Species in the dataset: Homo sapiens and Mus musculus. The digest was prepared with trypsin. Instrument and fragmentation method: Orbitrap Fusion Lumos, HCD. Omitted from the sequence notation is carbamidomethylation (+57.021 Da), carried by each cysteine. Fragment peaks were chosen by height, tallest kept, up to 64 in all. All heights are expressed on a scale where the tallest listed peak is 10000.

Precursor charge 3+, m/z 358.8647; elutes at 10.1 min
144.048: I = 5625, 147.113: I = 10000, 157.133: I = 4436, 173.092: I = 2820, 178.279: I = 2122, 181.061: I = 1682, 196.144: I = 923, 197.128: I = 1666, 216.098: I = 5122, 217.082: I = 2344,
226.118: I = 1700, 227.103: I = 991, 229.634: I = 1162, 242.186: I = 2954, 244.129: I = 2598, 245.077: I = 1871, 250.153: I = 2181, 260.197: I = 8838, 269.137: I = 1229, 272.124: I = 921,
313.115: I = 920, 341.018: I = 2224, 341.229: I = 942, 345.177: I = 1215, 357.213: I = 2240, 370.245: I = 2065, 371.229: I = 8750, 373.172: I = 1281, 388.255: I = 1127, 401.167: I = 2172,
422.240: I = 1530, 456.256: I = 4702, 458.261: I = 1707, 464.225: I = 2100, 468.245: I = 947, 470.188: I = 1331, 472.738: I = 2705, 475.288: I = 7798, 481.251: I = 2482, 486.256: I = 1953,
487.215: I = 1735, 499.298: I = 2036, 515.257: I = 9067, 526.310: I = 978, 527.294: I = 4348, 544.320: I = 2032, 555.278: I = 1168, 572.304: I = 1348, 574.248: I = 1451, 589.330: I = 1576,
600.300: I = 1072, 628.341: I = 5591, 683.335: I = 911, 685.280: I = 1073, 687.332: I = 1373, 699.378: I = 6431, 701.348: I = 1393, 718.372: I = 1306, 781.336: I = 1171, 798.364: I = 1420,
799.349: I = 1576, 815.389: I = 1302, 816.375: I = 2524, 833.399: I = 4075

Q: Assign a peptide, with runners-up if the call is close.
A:
* LKDENSQLK (prob. 99%)

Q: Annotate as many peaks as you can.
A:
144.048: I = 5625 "n/a", 147.113: I = 10000 "y1", 157.133: I = 4436 "n/a", 173.092: I = 2820 "n/a", 178.279: I = 2122 "n/a", 181.061: I = 1682 "n/a", 196.144: I = 923 "n/a", 197.128: I = 1666 "n/a", 216.098: I = 5122 "int. SQ", 217.082: I = 2344 "int. DE-28",
226.118: I = 1700 "n/a", 227.103: I = 991 "n/a", 229.634: I = 1162 "y4-17^2", 242.186: I = 2954 "b2", 244.129: I = 2598 "int. KD", 245.077: I = 1871 "int. DE", 250.153: I = 2181 "n/a", 260.197: I = 8838 "y2", 269.137: I = 1229 "n/a", 272.124: I = 921 "n/a",
313.115: I = 920 "n/a", 341.018: I = 2224 "n/a", 341.229: I = 942 "n/a", 345.177: I = 1215 "n/a", 357.213: I = 2240 "b3", 370.245: I = 2065 "y3-18", 371.229: I = 8750 "y3-17", 373.172: I = 1281 "int. KDE", 388.255: I = 1127 "y3", 401.167: I = 2172 "n/a",
422.240: I = 1530 "n/a", 456.256: I = 4702 "n/a", 458.261: I = 1707 "y4-17", 464.225: I = 2100 "n/a", 468.245: I = 947 "b4-18", 470.188: I = 1331 "n/a", 472.738: I = 2705 "y8-17^2", 475.288: I = 7798 "y4", 481.251: I = 2482 "y8^2", 486.256: I = 1953 "b4",
487.215: I = 1735 "int. KDEN", 499.298: I = 2036 "n/a", 515.257: I = 9067 "n/a", 526.310: I = 978 "n/a", 527.294: I = 4348 "n/a", 544.320: I = 2032 "n/a", 555.278: I = 1168 "n/a", 572.304: I = 1348 "y5-17", 574.248: I = 1451 "n/a", 589.330: I = 1576 "y5",
600.300: I = 1072 "b5", 628.341: I = 5591 "n/a", 683.335: I = 911 "n/a", 685.280: I = 1073 "n/a", 687.332: I = 1373 "b6", 699.378: I = 6431 "n/a", 701.348: I = 1393 "y6-17", 718.372: I = 1306 "y6", 781.336: I = 1171 "n/a", 798.364: I = 1420 "b7-17",
799.349: I = 1576 "n/a", 815.389: I = 1302 "b7", 816.375: I = 2524 "y7-17", 833.399: I = 4075 "y7"

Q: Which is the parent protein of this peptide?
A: Hyaluronan mediated motility receptor (HMMR, O75330, Homo sapiens), residues 644 to 652 (not unique: other genes encoding it, 1).

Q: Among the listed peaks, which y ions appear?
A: y1, y2, y3, y4, y5, y6, y7 and y8.